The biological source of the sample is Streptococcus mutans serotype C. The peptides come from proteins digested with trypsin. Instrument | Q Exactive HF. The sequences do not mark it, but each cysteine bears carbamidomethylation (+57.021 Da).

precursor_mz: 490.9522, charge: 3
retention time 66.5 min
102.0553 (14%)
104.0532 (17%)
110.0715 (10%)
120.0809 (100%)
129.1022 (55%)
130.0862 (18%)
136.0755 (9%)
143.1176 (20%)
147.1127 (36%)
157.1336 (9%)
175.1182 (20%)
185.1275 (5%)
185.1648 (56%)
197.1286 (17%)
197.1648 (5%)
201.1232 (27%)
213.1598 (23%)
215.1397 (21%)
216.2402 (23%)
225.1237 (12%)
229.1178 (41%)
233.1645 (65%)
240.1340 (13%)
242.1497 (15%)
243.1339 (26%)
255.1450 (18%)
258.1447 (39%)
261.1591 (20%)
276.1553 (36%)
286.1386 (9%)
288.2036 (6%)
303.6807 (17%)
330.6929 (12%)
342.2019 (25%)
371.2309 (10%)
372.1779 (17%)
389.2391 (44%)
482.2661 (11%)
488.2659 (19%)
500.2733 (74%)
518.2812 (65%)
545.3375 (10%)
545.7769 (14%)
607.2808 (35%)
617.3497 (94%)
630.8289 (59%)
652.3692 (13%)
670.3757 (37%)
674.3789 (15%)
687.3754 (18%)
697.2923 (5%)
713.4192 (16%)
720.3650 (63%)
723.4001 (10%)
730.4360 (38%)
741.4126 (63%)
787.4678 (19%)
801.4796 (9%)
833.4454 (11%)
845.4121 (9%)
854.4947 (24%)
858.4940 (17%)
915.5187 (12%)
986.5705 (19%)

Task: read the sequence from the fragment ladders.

With a charge of 3+, the precursor at m/z 490.9522 amounts to 1469.835 Da as a neutral molecule.

y ladder from the C-terminus, baseline water + proton = 19.018:
y1 147.1127: +128.0949 = K
y2 276.1553: +129.0426 = E
y3 389.2391: +113.0838 = L/I
y4 518.2812: +129.0421 = E
y5 617.3497: +99.0685 = V
y6 730.4360: +113.0863 = L/I
y7 801.4796: +71.0436 = A
y8 858.4940: +57.0144 = G
From the end of the y ladder to the whole peptide (MH+): 612.35 = an unassigned stretch

The b ladder begins at 1.007 (a proton) and is read from the N-terminus:
b? 371.2309: +370.2236 = an unassigned stretch
b? 500.2733: +129.0424 = E
b? 670.3757: +170.1024 = a gap (could be A + V, or G + L/I, in either order)
b? 741.4126: +71.0369 = A
b? 854.4947: +113.0821 = L/I

From b 500.2733, y 858.4940 and the neutral mass: 113.08 = L/I

Putting the steps together: [370.2236]ELGALVELEK. This is not a full sequence. Mass does not tell L from I, so L stands for either.

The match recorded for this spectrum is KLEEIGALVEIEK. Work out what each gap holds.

KLE accounts for the 370.2236 gap (calc. 370.222).
Its calculated mass is 1469.834 Da, and the precursor gives 1469.835.

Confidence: firm
Annotated peaks: 147.1127 [y1+], 276.1553 [y2+], 389.2391 [y3+], 518.2812 [y4+], 617.3497 [y5+], 730.4360 [y6+], 801.4796 [y7+], 858.4940 [y8+], 371.2309 [b3+], 500.2733 [b4+], 670.3757 [b6+], 741.4126 [b7+], 854.4947 [b8+], 129.1022 [y1-H2O+], 130.0862 [y1-NH3+], 258.1447 [y2-H2O+], 482.2661 [b4-H2O+], 652.3692 [b6-H2O+], 723.4001 [b7-H2O+], 713.4192 [a7+], 242.1497 [IGA internal], 342.2019 [LVE internal], 372.1779 [LEE internal], 102.0553 [immonium E]